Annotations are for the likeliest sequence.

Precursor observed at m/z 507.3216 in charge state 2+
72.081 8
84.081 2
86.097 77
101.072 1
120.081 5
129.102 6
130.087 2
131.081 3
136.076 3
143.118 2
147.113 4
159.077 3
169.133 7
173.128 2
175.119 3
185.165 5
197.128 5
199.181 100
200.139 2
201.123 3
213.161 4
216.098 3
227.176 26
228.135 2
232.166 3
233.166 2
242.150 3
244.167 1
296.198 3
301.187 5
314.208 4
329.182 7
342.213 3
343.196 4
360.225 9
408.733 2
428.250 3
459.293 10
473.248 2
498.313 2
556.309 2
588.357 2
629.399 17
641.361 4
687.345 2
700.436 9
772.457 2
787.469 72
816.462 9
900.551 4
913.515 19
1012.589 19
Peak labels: 86.097 is imm(L/I), 173.128 is int IS-CO, 175.119 is y1, 199.181 is a2, 201.123 is int IS, 227.176 is b2, 296.198 is b3-H2O, 314.208 is b3, 498.313 is p-H2O++, 700.436 is y6, 787.469 is y7, 900.551 is y8
Peptide call: LISIADLIR (very low, 25%); LLSEVVVVR (very low, 15%)

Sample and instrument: Taxon: Arabidopsis thaliana. Experimental condition: strain: Col-0; material: root; treatment: biotin 150 µM, 1 h; extract: streptavidin pull-down of biotinylated proteins. Proteins were cut into peptides with trypsin. The mass spectrometer was Q Exactive HF. Fragment m/z values are singly charged equivalents where a charge could be assigned, and as recorded otherwise.